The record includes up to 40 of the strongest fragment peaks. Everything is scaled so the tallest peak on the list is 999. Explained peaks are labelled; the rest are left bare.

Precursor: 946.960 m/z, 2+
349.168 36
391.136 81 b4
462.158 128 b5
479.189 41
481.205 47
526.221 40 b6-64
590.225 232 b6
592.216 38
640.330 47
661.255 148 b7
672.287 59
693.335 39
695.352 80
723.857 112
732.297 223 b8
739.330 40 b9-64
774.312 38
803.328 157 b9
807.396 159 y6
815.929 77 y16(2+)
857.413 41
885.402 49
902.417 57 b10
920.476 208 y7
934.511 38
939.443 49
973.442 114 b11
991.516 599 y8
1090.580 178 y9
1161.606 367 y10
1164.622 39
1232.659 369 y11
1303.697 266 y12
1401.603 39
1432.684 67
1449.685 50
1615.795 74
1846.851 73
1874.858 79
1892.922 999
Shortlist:
  DM[Oxidation]AGAQAAAVALNEEFLR, 0.99
PTMs: oxidation on M2 | Calculated mass: 1891.9098 Da | Cleavages seen: 10 of 17 | Source protein: Desmoglein-2 (DSG2, Q14126) | Measured neutral mass: 1891.905 Da | Residues the ladder does not order: D1-M2, A3-G4, N13-R18

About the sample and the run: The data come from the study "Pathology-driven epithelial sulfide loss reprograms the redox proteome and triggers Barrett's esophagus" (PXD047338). Sample origin: Homo sapiens. Sample details: material: esophageal biopsy. The digest was prepared with trypsin. Run on timsTOF Pro 2.